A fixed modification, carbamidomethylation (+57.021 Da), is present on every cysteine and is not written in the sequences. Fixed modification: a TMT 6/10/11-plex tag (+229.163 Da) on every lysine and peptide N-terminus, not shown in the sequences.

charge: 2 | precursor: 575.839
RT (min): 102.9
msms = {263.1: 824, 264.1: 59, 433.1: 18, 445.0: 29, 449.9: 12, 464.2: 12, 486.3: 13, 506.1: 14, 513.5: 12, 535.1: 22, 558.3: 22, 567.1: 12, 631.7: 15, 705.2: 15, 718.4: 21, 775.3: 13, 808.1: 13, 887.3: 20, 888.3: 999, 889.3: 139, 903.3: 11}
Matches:
1. FEVLGIPF, 95%
Modified residues: only the fixed ones
Chemical formula: C55[13C]4H88N9[15N]O13
Theoretical neutral mass: 1149.6637 Da
Matched intensity: 87%
Cleavages seen: 3 of 7
Observed mass: 1149.663 Da
Cleavage: one end was not made by the enzyme
Annotated peaks: [(263.1, "y2"), (718.4, "b4"), (775.3, "b5"), (888.3, "b6"), (889.3, "b6 13C")]

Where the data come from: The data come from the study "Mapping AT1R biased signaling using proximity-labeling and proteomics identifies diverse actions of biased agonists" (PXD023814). This one is from Homo sapiens. Conditions of this sample: material: cells (streptavidin-enriched proximity-labeled proteins); genotype: doxycycline-inducible AT1R-APEX overexpression; extract: biotin-streptavidin enrichment; method: TMT multiplexed labeling, Orbitrap. Digestion of the proteins employed trypsin. The spectra were recorded with CID fragmentation. Low-resolution MS/MS; allow 0.5 m/z on fragment masses.